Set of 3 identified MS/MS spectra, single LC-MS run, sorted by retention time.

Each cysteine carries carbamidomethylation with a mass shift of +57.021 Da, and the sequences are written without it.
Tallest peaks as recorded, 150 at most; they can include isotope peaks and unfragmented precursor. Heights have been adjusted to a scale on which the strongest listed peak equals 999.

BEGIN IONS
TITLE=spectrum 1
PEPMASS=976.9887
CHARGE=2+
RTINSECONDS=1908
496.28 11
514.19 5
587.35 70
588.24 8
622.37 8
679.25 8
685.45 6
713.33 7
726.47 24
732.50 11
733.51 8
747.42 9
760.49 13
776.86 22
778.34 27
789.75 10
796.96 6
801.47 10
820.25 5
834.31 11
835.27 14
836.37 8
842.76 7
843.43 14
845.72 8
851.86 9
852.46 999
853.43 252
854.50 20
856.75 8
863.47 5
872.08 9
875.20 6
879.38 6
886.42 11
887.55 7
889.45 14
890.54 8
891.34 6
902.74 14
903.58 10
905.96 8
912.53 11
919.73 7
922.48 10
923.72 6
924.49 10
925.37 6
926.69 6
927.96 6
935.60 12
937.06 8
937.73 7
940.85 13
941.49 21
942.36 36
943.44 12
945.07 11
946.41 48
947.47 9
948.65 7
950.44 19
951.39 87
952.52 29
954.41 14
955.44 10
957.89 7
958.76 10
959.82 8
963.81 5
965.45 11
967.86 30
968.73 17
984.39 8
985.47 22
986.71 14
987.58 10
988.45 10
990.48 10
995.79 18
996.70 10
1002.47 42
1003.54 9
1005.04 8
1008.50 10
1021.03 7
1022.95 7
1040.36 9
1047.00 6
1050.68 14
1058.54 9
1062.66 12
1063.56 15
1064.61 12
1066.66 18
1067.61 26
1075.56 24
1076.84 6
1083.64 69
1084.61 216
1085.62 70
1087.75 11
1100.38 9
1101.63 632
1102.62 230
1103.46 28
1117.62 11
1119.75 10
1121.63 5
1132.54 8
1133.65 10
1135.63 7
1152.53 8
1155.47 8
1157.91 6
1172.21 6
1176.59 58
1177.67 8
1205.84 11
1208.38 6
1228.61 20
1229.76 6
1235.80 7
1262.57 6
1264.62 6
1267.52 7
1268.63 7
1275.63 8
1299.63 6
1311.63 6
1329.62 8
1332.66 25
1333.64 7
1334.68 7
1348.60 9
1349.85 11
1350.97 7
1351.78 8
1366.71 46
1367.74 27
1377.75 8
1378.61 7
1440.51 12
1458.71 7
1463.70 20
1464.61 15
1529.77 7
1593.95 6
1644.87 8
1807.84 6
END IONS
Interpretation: DFLINDNAVVPPAPEGER (0.90)
Mods: none; Calculated monoisotopic mass: 1951.9640 Da; Order taken from the database: D1-V9, P11-A13, E15-R18
Marked peaks: y5 at 587.35; y5 13C at 588.24; y8 at 852.46; y8 13C at 853.43; y9 at 951.39; y9 13C at 952.52; p-H2O++ at 967.86; b9-NH3 at 985.47; b9 at 1002.47; b9 13C at 1003.54; b10-H2O at 1083.64; b10-NH3 at 1084.61; b10-NH3 13C at 1085.62; b10 at 1101.63; b10 13C at 1102.62; y13-H2O at 1332.66; b13 at 1366.71; b13 13C at 1367.74; b14 at 1463.70; b14 13C at 1464.61

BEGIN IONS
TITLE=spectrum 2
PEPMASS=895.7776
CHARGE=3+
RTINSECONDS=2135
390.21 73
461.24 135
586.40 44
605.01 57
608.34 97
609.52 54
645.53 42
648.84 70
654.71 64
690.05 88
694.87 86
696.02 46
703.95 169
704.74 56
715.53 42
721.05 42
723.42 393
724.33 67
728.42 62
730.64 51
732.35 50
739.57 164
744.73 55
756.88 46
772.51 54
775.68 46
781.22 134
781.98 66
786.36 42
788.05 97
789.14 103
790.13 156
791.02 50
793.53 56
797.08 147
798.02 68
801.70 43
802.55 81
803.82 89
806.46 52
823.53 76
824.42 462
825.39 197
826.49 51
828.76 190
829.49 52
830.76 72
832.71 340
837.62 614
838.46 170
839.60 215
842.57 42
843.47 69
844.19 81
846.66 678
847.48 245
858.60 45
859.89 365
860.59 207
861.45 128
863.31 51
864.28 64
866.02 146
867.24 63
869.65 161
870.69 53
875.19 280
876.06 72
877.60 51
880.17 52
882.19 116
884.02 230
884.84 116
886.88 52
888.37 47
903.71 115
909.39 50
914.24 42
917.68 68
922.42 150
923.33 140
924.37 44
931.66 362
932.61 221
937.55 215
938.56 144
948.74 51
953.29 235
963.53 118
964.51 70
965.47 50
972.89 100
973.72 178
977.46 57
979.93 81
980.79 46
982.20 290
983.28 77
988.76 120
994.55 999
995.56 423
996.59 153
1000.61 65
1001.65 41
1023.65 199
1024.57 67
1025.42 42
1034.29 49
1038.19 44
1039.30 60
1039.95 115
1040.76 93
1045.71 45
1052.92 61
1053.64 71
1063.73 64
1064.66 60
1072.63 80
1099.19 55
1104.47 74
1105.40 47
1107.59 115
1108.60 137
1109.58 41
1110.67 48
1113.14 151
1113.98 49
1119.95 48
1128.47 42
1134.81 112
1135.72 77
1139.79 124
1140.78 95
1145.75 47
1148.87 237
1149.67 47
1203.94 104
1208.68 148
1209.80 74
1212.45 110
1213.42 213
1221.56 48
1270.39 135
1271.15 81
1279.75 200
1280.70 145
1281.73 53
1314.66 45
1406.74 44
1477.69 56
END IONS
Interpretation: EQHLWVAVDDNVATIGITDFAQDK (0.99)
Mods: none; Calculated monoisotopic mass: 2684.3082 Da; Order taken from the database: E1-V6, A7-V8, D9-N11, Q22-K24
Marked peaks: y3 at 390.21; y4 at 461.24; y5 at 608.34; y13++ at 690.05; b12-H2O++ at 694.87; b12++ at 703.95; y6 at 723.42; y6 13C at 724.33; b13++ at 739.57; b14++ at 790.13; b6 at 793.53; y7-H2O at 806.46; y7 at 824.42; y7 13C at 825.39; b15-H2O++ at 837.62; b15++ at 846.66; b16-H2O++ at 866.02; b16++ at 875.19; b17++ at 931.66; y8 at 937.55; y8 13C at 938.56; b8 at 963.53; b8 13C at 964.51; b18++ at 982.20; y9 at 994.55; y9 13C at 995.56; y10 at 1107.59; b20++ at 1113.14; b21-H2O++ at 1139.79; b21++ at 1148.87; y11 at 1208.68; y11 13C at 1209.80; y12 at 1279.75; y12 13C at 1280.70; b12 at 1406.74; b13 at 1477.69

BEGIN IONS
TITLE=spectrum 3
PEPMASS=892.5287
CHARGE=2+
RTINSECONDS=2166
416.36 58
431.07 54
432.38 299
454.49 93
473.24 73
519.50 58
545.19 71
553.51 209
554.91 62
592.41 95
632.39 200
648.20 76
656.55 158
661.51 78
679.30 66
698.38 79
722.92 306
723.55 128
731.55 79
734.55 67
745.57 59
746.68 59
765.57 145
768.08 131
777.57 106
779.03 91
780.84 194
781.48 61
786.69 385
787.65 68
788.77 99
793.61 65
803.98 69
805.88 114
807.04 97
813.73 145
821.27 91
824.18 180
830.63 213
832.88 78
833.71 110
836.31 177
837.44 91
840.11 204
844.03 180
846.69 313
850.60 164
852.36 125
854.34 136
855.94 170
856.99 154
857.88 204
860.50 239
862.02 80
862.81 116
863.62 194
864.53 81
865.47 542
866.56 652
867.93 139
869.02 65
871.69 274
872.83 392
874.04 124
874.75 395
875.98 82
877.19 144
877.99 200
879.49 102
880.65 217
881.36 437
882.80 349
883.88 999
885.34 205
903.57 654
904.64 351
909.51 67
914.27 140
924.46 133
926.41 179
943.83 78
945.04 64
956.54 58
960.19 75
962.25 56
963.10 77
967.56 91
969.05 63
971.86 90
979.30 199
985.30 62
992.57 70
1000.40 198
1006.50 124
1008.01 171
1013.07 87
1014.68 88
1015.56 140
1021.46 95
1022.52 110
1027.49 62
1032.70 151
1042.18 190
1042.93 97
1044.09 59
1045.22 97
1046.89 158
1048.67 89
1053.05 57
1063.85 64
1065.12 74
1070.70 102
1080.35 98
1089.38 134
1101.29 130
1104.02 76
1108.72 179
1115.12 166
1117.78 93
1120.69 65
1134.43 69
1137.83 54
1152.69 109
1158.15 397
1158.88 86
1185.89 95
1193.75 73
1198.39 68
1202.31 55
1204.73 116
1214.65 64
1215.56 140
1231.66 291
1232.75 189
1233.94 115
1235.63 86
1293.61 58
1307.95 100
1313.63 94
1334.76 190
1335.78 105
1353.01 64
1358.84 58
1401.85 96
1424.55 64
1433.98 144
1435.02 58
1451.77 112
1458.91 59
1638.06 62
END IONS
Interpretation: VILGAVNTLGTLSIVADK (0.99)
Mods: none; Calculated monoisotopic mass: 1783.0455 Da; Order taken from the database: V1-I2, T8-L9, A16-D17
Marked peaks: y4 at 432.38; b5 at 454.49; y5 at 545.19; b6 at 553.51; y6 at 632.39; y7 at 745.57; y16++ at 786.69; y8 at 846.69; b9-H2O at 863.62; b9 at 881.36; p-H2O++ at 883.88; y9 at 903.57; y9 13C at 904.64; y11 at 1117.78; b12 at 1152.69; y12-NH3 at 1214.65; y12 at 1231.66; y12 13C at 1232.75; b14-H2O at 1334.76; b14-H2O 13C at 1335.78; b14 at 1353.01; y14 at 1401.85; b15-H2O at 1433.98; b15 at 1451.77; y15 at 1458.91; b17 at 1638.06

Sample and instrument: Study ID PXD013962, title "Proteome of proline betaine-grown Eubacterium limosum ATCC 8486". Sample organism: Eubacterium limosum. Sample conditions: strain: ATCC 8486; material: cells; medium: defined medium with 50 mM proline betaine; treatment: growth substrate proline betaine. Cleaved with trypsin. The data come from Orbitrap Fusion. MS2 resolution: low (0.5 m/z tolerance).